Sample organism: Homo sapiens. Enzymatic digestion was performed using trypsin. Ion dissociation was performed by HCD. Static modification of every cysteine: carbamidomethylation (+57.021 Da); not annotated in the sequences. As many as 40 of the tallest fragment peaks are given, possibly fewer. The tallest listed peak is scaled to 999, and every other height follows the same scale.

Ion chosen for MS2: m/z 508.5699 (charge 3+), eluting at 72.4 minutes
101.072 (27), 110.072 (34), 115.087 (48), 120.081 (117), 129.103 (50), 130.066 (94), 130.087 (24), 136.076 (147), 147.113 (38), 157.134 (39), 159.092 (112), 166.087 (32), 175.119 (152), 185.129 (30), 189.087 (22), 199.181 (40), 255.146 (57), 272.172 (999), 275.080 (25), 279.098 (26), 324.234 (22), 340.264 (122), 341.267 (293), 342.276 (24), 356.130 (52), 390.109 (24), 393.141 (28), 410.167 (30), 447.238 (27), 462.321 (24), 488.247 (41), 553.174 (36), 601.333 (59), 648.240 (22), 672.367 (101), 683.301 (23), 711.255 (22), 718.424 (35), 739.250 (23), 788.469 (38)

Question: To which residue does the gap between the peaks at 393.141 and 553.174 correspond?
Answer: The gap comes to 160.033. The residue that fits is cysteine (C) with carbamidomethylation, residue mass 160.031.

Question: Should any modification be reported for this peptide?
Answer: The answer is no.

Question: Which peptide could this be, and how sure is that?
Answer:
1. YDNCWLALTDPR (prob. 0.99)

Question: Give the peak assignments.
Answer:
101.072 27 unassigned
110.072 34 unassigned
115.087 48 unassigned
120.081 117 unassigned
129.103 50 unassigned
130.066 94 unassigned
130.087 24 unassigned
136.076 147 Imm-Y
147.113 38 unassigned
157.134 39 internal LA-CO
159.092 112 Imm-W
166.087 32 unassigned
175.119 152 y1
185.129 30 internal LA
189.087 22 unassigned
199.181 40 unassigned
255.146 57 y2-NH3
272.172 999 y2
275.080 25 internal NC
279.098 26 b2
324.234 22 unassigned
340.264 122 unassigned
341.267 293 unassigned
342.276 24 unassigned
356.130 52 unassigned
390.109 24 internal DNC
393.141 28 b3
410.167 30 unassigned
447.238 27 unassigned
462.321 24 unassigned
488.247 41 y4
553.174 36 b4
601.333 59 y5
648.240 22 unassigned
672.367 101 y6
683.301 23 unassigned
711.255 22 a5
718.424 35 unassigned
739.250 23 b5
788.469 38 unassigned

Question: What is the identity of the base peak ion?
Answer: m/z 272.172 = y2; the last 2 residues (PR), charge 1+.